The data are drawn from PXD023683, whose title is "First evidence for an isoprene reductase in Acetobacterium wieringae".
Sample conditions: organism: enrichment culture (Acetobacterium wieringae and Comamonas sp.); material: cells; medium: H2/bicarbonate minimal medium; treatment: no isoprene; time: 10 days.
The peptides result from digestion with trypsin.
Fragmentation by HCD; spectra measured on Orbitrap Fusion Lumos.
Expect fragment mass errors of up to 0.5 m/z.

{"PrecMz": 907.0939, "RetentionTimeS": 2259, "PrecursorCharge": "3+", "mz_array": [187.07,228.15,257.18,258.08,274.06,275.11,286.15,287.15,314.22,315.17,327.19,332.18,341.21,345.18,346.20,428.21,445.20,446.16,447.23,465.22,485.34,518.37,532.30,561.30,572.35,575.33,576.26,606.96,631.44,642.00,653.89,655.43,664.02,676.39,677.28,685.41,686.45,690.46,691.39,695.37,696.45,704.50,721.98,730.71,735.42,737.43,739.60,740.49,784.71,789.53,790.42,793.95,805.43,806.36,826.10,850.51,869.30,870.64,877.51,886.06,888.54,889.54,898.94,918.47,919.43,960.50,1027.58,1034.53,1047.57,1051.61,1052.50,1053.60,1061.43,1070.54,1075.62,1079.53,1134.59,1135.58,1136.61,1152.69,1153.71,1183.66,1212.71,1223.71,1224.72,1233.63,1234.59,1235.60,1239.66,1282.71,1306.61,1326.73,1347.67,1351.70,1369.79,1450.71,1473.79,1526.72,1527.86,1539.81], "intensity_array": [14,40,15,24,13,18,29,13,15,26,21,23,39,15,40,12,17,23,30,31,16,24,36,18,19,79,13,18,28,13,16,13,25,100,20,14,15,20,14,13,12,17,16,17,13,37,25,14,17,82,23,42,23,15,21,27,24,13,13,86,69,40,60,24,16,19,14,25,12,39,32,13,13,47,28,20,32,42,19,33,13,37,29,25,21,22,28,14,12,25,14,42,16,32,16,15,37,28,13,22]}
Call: GDTATGSFDNISSATAATYVLTGADQGK
Assignment confidence: 99%
Mods: none
Formula: C114H179N31O46
Error: -0.8 ppm
Backbone bonds with an ion: 15 of 27
Precursor neutral mass: 2718.260 Da
Residues the ladder does not order: G1-A4, G6-F8, D9-N10, S12-A16, Q26-K28
Fragment ions: 332.18 [y3] | 447.23 [y4] | 518.37 [y5] | 575.33 [y6] | 676.39 [y7] | 789.53 [y8] | 888.54 [y9] | 1051.61 [y10] | 1152.69 [y11] | 1223.71 [y12] | 877.51 [y18^2] | 345.18 [b4] | 446.16 [b5] | 737.43 [b8] | 1079.53 [b11] | 784.71 [b17^2] | 314.22 [y3-H2O] | 1034.53 [y10-NH3] | 1135.58 [y11-NH3] | 327.19 [b4-H2O] | 428.21 [b5-H2O] | 1306.61 [b14-H2O] | 653.89 [b14-H2O^2] | 704.50 [b15-H2O^2] | 826.10 [b18-H2O^2] | 576.26 [y6 isotope] | 677.28 [y7 isotope] | 790.42 [y8 isotope] | 889.54 [y9 isotope] | 1052.50 [y10 isotope] | 1136.61 [y11-NH3 isotope] | 1153.71 [y11 isotope] | 1224.72 [y12 isotope]